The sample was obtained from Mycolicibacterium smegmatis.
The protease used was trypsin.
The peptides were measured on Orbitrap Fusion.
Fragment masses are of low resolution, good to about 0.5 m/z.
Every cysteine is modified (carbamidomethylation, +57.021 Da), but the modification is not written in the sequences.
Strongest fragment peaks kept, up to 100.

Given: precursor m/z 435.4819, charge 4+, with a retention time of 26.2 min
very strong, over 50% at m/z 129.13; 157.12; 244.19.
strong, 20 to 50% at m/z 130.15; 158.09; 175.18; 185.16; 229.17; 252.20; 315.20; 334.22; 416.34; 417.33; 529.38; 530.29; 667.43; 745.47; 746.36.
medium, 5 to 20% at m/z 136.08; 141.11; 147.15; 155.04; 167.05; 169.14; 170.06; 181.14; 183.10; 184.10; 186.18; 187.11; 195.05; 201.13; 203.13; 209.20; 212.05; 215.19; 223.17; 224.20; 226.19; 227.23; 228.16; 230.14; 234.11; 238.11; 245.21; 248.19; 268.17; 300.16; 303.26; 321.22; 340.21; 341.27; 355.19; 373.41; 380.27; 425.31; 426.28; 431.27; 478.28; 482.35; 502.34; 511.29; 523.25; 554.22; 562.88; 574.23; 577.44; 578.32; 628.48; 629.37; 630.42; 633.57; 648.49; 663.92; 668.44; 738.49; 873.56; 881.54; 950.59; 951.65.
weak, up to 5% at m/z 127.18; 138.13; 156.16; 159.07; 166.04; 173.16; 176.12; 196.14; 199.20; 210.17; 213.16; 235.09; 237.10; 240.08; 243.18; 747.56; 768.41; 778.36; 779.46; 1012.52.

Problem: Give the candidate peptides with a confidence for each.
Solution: AINNAMGGHKPAVYAPK
Probability: 99%

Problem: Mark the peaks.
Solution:
* 129.13 = y1-H2O
* 136.08 = Y immonium
* 147.15 = y1
* 157.12 = a2
* 185.16 = b2
* 226.19 = y2-H2O
* 244.19 = y2
* 315.20 = y3
* 373.41 = y7^2
* 431.27 = precursor-H2O^4
* 478.28 = y4
* 562.88 = y11^2
* 577.44 = y5
* 628.48 = y12^2
* 630.42 = y6-H2O
* 648.49 = y6
* 663.92 = y13^2
* 745.47 = y7
* 746.36 = y7 iso1
* 873.56 = y8

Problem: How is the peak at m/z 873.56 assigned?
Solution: m/z 873.56, ion y8, the last 8 residues (KPAVYAPK), charge 1+.

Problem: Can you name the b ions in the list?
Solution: b2.

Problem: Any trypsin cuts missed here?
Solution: None were missed.

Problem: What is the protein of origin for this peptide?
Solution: 3-oxoacyl-[acyl-carrier-protein] synthase 2 (MSMEG_4328, A0R0B5), residues 325 to 341.